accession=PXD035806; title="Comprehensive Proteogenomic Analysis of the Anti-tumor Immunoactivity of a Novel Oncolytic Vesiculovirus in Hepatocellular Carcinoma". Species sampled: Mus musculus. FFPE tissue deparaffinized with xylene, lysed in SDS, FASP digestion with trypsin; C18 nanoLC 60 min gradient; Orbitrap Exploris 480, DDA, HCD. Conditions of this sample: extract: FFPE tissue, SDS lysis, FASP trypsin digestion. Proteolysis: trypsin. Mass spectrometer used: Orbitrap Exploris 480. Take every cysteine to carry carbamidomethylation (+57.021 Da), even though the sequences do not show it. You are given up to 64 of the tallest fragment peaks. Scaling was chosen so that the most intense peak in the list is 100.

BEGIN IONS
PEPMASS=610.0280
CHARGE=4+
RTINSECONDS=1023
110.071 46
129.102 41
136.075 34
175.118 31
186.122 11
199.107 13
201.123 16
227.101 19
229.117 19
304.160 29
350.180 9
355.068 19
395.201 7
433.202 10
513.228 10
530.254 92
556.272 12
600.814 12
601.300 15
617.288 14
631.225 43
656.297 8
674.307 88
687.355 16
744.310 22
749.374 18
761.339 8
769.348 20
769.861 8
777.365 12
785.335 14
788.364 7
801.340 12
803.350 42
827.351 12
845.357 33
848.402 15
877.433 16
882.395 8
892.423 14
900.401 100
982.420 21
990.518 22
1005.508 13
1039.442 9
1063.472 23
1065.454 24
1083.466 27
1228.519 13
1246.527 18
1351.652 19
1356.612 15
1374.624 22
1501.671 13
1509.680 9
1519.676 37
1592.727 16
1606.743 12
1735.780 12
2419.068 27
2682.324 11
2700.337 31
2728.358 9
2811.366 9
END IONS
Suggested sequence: DDREDITHTYKYPEGSPEER
Confidence in the match: very high
Also possible: -
Mods: none
Molecular formula: C103H153N29O40
Calculated monoisotopic mass: 2436.0830 Da
Mass error: -0.0 ppm
Cleavages seen: 15 of 19
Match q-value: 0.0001
Source protein: Protein-glutamine gamma-glutamyltransferase 2 (Tgm2, P21981)
Protein positions: 434-453
Taxon: Mus musculus
Measured neutral mass: 2436.083 Da
Annotation:
110.071	Imm-H
136.075	Imm-Y
175.118	y1
199.107	internal-PE-CO
201.123	internal-DI-CO
227.101	internal-PE
229.117	internal-DI
304.160	y2
433.202	y3
513.228	b12+++
530.254	y4
556.272	internal-TYKY
617.288	y5
631.225	b5
656.297	y6-H2O
674.307	y6
744.310	b6
769.348	b12++
785.335	y7-H2O
803.350	y7
827.351	b7-H2O
845.357	b7
882.395	b14++
900.401	y8
982.420	b8
1063.472	y9
1065.454	b9-H2O
1083.466	b9
1228.519	b10-H2O
1246.527	b10
1356.612	b11-H2O
1374.624	b11
1519.676	b12-H2O
1592.727	y13